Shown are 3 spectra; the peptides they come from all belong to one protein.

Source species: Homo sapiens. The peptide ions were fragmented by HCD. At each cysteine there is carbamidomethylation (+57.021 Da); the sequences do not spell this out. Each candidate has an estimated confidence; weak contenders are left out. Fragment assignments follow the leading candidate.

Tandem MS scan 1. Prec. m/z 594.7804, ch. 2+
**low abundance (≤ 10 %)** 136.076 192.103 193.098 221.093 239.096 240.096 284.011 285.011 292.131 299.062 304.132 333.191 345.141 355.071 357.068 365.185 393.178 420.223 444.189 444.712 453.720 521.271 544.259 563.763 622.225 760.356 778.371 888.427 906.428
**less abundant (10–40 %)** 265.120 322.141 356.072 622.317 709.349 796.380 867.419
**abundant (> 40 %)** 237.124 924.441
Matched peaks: imm Y 136.076 | int. YG-CO 193.098 | int. YG 221.093 | a2 237.124 | b2 265.120 | int. YGA 292.131 | b3-H2O 304.132 | b3 322.141 | y3 333.191 | a4 365.185 | b4 393.178 | y4 420.223 | y10-H2O 2+ 453.720 | y5 521.271 | y11 2+ 544.259 | y6 622.317 | y7 709.349 | y8-H2O 778.371 | y8 796.380 | y9 867.419 | y10-H2O 906.428 | y10 924.441
Proposed peptide: TYGASSTTSTGR
Probability correct: 0.99
Alternatives: nothing close

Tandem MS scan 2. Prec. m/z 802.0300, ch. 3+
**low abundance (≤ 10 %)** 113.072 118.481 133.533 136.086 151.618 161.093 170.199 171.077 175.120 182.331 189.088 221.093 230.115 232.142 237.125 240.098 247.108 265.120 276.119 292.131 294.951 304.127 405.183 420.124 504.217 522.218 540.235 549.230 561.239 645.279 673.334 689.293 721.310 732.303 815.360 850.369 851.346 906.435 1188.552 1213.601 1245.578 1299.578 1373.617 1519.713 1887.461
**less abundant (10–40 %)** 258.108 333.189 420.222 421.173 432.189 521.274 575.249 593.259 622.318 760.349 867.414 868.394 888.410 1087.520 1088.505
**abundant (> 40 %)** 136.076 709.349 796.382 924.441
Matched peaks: imm Y 136.076 | a2 161.093 | b2-H2O 171.077 | y1 175.120 | b2 189.088 | int. YG 221.093 | int. AGT 230.115 | y2 232.142 | int. YT-CO 237.125 | int. YT-H2O 247.108 | b3-H2O 258.108 | int. YT 265.120 | b3 276.119 | int. YGA 292.131 | y3 333.189 | y4 420.222 | b4-H2O 421.173 | y5 521.274 | b5-H2O 522.218 | b5 540.235 | b6-H2O 593.259 | y6 622.318 | y7 709.349 | b7-H2O 721.310 | y16-NH3 2+ 760.349 | y8 796.382 | b8-H2O 850.369 | b8-NH3 851.346 | y9 867.414 | y18-H2O 2+ 888.410 | y10-H2O 906.435 | y10 924.441 | y11 1087.520 | y12 1188.552 | y13 1245.578 | y14-NH3 1299.578 | y15 1373.617
Proposed peptide: TSSYTAQEYGAGTYGASSTTSTGR
Probability correct: 0.90
Alternatives: nothing close

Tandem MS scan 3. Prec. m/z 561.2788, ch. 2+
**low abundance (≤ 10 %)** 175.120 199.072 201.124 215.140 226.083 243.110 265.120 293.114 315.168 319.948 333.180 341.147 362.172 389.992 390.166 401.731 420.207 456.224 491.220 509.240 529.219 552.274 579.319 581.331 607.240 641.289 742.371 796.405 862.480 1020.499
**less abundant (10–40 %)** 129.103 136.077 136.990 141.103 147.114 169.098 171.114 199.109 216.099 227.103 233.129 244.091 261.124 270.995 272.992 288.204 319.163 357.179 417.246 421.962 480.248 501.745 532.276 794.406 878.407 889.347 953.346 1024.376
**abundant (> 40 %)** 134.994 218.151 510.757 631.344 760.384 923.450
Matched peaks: imm Y 136.077 | a2 171.114 | y1 175.120 | b2 199.109 | y2 288.204 | b3 362.172 | int. PYE 390.166 | y3 417.246 | b4 491.220 | y8-H2O 2+ 501.745 | y8 2+ 510.757 | y4 532.276 | parent-H2O 2+ 552.274 | y5 631.344 | y6-H2O 742.371 | y6 760.384 | y7 923.450 | y8 1020.499
Proposed peptide: TPYEVDELR
Probability correct: 0.99
Alternatives: nothing close

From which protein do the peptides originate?
Probable ATP-dependent RNA helicase DDX17 (DDX17, Q92841).

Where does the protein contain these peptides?
TPYEVDELR (145-153), TSSYTAQEYGAGTYGASSTTSTGR (647-670), TYGASSTTSTGR (659-670).

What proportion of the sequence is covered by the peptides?
5%, that is 33 of 729 residues.